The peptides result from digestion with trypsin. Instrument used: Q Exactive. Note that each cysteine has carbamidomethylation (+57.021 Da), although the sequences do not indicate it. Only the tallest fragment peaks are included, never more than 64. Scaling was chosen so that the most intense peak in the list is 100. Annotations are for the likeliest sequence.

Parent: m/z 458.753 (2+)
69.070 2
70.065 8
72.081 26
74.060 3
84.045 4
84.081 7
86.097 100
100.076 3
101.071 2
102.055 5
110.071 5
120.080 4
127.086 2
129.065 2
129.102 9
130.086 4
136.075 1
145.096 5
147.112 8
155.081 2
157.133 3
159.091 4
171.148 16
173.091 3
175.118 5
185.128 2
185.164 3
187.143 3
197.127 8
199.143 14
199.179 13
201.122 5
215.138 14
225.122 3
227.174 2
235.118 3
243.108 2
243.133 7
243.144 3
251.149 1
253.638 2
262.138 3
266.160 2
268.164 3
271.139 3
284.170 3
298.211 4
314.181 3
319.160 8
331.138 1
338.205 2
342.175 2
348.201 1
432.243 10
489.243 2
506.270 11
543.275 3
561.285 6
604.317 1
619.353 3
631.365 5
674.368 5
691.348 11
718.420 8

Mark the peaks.
84.045 immonium E-H2O, 84.081 immonium K-NH3, 86.097 immonium L/I, 102.055 a1, 129.102 y1-H2O, 130.086 y1-NH3, 147.112 y1, 199.179 LL-CO internal, 215.138 a2, 225.122 b2-H2O, 227.174 LL internal, 243.133 b2, 262.138 y2, 319.160 y3, 338.205 b3-H2O, 432.243 y4, 543.275 y5-H2O, 561.285 y5, 674.368 y6

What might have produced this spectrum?
ELLELGDK
Conf.: firm

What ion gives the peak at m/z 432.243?
For m/z 432.243, the assignment is y4: the last 4 residues (LGDK), charge 1+.

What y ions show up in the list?
y1, y2, y3, y4, y5 and y6.